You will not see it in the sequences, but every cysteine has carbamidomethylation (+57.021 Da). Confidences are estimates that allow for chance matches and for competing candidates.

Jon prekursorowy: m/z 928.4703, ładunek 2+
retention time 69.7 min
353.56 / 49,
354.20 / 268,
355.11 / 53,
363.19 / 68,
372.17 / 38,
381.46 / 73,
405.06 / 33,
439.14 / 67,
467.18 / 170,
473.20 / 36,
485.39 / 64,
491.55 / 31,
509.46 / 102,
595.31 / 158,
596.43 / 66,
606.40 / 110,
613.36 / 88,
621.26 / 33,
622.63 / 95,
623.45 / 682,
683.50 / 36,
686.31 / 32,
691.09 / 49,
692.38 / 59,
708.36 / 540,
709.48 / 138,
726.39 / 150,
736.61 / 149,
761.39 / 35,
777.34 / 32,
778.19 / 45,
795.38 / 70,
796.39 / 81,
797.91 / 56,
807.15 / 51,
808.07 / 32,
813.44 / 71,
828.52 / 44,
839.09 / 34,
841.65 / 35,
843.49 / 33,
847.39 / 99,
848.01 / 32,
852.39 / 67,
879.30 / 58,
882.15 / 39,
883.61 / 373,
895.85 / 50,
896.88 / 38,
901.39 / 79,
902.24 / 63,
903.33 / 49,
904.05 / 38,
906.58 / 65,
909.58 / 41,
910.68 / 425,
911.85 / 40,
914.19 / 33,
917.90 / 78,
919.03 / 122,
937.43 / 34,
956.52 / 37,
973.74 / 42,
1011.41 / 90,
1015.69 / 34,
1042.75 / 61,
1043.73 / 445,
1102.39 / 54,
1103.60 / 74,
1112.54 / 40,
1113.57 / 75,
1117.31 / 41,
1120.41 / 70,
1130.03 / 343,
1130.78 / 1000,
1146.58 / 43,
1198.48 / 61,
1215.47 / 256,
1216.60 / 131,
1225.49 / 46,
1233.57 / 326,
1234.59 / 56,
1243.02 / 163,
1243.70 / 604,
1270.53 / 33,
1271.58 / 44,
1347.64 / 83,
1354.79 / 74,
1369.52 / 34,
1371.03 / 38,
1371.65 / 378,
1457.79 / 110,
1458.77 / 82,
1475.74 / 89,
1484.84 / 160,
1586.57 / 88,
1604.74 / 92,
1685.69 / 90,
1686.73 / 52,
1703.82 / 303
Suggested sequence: ENQLQLSCFINQEVK[Label:13C(6)]
How sure: near certain
Chemical formula: C73[13C]6H128N22O27S; Calculated monoisotopic mass: 1854.9241 Da; Error: +1.0 ppm; Share of listed intensity explained: 65%; Bond coverage: 13 of 14; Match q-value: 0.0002; Measured neutral mass: 1854.926 Da; Residues the ladder does not order: E1-N2
Peak annotations: 381.46: y3; 509.46: y4; 623.45: y5; 736.61: y6; 883.61: y7; 1043.73: y8; 1130.78: y9; 1243.70: y10; 622.63: y10²⁺; 1371.65: y11; 1484.84: y12; 807.15: y13²⁺; 372.17: b3; 485.39: b4; 613.36: b5; 726.39: b6; 813.44: b7; 1233.57: b10; 1347.64: b11; 1475.74: b12; 1604.74: b13; 1703.82: b14; 606.40: y5-NH3; 1112.54: y9-H2O; 1113.57: y9-NH3; 1354.79: y11-NH3; 354.20: b3-H2O; 467.18: b4-H2O; 595.31: b5-H2O; 708.36: b6-H2O; 795.38: b7-H2O; 796.39: b7-NH3; 956.52: b8-NH3; 1103.60: b9-NH3; 1215.47: b10-H2O; 1457.79: b12-H2O; 1685.69: b14-H2O; 1234.59: b10 13C

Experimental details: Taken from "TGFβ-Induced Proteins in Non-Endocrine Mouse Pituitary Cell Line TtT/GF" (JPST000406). Sample species: Mus musculus. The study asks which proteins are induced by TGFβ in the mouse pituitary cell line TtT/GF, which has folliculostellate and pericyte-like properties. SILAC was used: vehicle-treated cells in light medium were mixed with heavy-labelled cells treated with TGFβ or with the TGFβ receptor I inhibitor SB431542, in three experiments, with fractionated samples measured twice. Sample details: strain: TtT/GF; material: cultured cells; silac mix: vehicle (light) and TGFβ (heavy); fraction: fraction 3. Proteolysis was carried out with trypsin. Data acquired on LTQ Orbitrap. The fragment scans are low resolution (about ±0.5 m/z).